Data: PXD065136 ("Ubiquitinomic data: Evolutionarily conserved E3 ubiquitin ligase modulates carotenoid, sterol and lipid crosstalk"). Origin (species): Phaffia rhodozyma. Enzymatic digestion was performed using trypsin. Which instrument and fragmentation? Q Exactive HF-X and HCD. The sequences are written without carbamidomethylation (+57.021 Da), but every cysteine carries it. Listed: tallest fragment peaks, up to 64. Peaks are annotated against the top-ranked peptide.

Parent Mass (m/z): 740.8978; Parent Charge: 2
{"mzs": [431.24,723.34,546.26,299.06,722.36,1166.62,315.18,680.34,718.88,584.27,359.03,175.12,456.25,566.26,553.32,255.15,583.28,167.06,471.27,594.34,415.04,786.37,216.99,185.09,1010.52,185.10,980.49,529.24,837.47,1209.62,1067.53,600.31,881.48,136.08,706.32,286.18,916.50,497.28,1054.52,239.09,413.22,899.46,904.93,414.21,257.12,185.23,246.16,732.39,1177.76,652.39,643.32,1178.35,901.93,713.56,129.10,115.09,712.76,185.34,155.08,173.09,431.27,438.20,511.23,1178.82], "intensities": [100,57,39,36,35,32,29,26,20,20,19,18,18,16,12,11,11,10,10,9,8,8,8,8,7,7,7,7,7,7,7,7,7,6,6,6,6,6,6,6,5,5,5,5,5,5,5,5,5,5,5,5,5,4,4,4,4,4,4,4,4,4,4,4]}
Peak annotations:
y1: 175.12
y2-NH3: 255.15
b3: 315.18
y4: 471.27
y5-NH3: 583.28
y5: 600.31
prec-NH3++: 732.39
y7: 786.37
b9: 881.48
y8: 899.46
b10: 1010.52
y11: 1166.62
b12: 1209.62
Top hit: TGRPAVLGEEQAPR (confident)
PTMs: none
Intensity explained: 20%